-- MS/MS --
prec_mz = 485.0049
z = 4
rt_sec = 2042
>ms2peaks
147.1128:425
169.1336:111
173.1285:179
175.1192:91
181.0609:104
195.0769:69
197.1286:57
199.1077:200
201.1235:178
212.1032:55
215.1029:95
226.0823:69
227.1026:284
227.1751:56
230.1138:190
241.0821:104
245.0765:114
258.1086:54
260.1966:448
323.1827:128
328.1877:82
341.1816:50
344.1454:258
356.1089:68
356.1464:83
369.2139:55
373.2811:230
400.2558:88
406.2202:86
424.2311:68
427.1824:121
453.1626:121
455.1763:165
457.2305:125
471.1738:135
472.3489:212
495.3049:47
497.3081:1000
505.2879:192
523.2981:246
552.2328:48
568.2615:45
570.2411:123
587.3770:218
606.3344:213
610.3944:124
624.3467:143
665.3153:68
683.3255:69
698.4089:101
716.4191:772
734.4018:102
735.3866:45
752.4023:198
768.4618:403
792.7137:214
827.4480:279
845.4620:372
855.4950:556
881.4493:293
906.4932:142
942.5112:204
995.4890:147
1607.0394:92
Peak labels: y1 +K at 147.11, y2 +L at 260.20, y3 +L at 373.28, y4 +V at 472.35, y5 +D at 587.38, y6 +E at 716.42, y7 +E at 845.46, y8 +P at 942.51, b3 +KGH at 323.18, b4 +T at 424.23, b5 +V at 523.30, b6 +T at 624.35, b7 +Q at 752.40, b8 +E at 881.45, b9 +N at 995.49, y6-H2O at 698.41, y7-H2O at 827.45, b4-H2O at 406.22, b5-H2O at 505.29, b6-H2O at 606.33, b7-H2O at 734.40, a5 at 495.30, int(PE-CO) at 199.11, int(NP) at 212.10, int(DV) at 215.10, int(PE) at 227.10, int(LL) at 227.18, int(TQ) at 230.11, int(ED) at 245.08, int(QE) at 258.11, int(DVL) at 328.19, int(EDV) at 344.15, int(PEE) at 356.15, int(EDVL) at 457.23, int(PEED) at 471.17, int(PEEDV) at 570.24, int(PEEDVL) at 683.33
Potential peptides: {"KGHTVTQENPEEDVLLK": "99%"}
Calculated monoisotopic mass: 1935.9902 Da | Error: +0.2 ppm | Matched intensity: 62% | Bond coverage: 14 of 16 | Species: Schistosoma mansoni | Residues the ladder does not order: K1-H3
Likely co-fragmented peptide: ISGTLPPVGK (2+), giving b2 at 201.12, y4 at 400.26, y5 at 497.31, y6 at 610.39, y8 at 768.46, y9 at 855.50

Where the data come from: This one is from Schistosoma mansoni. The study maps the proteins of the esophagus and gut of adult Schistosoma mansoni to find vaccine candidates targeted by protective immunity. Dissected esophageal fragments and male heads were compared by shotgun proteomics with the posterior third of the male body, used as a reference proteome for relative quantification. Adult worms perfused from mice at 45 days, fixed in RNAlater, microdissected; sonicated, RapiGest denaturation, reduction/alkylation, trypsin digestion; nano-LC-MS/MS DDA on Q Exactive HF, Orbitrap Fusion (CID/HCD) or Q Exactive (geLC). Experimental condition: material: esophageal fragment; time: adult, 45 days after mouse infection. The peptides result from digestion with trypsin.